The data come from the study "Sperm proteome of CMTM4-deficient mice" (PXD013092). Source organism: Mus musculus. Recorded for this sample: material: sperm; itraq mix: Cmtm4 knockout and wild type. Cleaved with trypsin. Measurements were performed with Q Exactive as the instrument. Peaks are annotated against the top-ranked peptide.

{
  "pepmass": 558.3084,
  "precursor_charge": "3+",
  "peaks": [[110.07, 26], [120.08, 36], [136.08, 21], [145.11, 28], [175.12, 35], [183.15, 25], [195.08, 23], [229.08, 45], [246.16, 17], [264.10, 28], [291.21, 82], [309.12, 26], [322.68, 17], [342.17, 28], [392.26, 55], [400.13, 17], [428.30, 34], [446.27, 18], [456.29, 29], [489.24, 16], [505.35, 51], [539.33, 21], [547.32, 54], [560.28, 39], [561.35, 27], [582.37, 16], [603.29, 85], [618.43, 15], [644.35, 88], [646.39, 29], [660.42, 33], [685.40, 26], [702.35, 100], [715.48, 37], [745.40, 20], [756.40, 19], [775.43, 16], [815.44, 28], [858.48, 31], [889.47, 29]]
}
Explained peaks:
- 175.12: y1 +R
- 644.35: y6
- 322.68: y6^2
- 745.40: y7 +T
- 858.48: y8 +L
- 246.16: b1 +[iTRAQ4plex]-T
- 489.24: b3 +NE
- 603.29: b4 +N
- 702.35: b5 +V
- 815.44: b6 +I
- 120.08: imm F
- 145.11: intact tag
Best hit: [iTRAQ4plex]-TNENVILTPGPAFR (high)
PTMs: an iTRAQ 4-plex tag on the N-terminus
Calculated mass: 1671.9066 Da
Mass error: -1.9 ppm
Matched intensity: 37%
Bond coverage: 8 of 13
Measured neutral mass: 1671.903 Da
Peptide ends: one end was not made by the enzyme
Stretches of unproven order: N2-E3, P9-F13